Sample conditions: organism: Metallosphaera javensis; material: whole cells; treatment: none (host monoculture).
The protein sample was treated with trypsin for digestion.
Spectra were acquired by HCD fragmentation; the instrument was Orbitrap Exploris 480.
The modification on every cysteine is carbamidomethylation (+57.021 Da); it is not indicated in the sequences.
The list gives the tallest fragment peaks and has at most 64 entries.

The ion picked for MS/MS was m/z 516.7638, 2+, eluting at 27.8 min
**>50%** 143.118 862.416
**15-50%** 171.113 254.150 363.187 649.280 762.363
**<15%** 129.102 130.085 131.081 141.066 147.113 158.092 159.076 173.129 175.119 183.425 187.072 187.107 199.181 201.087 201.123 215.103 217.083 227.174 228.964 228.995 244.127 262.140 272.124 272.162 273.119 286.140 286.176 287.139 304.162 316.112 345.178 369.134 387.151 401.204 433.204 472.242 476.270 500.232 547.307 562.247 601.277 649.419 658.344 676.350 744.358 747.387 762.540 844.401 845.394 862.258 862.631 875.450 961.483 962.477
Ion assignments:
y1 +K: 147.11
y2 +D: 262.14
y3 +T: 363.19
y4 +L: 476.27
y5 +A: 547.31
y6 +E: 676.35
y7 +A: 747.39
y8 +D: 862.42
y9 +V: 961.48
b2 +AV: 171.11
b3 +D: 286.14
y1-H2O: 129.10
y1-NH3: 130.09
y2-H2O: 244.13
y3-H2O: 345.18
y6-H2O: 658.34
y8-H2O: 844.40
y8-NH3: 845.39
y9-H2O²⁺: 472.24
a2: 143.12
internal DA: 187.07
internal VD-CO: 187.11
internal AE: 201.09
internal VD: 215.10
internal TD: 217.08
internal AEA: 272.12
internal ALT: 286.18
internal DAE: 316.11
internal DAEA: 387.15
internal ALTD: 401.20
Leading candidate: AVDAEALTDK
Chance of being right: 99%
Theoretical neutral mass: 1031.5135 Da
Mass error: -0.4 ppm
Matched intensity: 63%
Bonds covered: 9 of 9
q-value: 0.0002
Observed mass: 1031.513 Da
Residues the ladder does not order: none
Apparently also in the isolation window: ASILSEEER (2+), giving b2 159.08, y1 175.12, b3 272.16, y2 304.16, y3 433.20, y4 562.25, y5 649.28, y6 762.36, y7 875.45, y8 962.48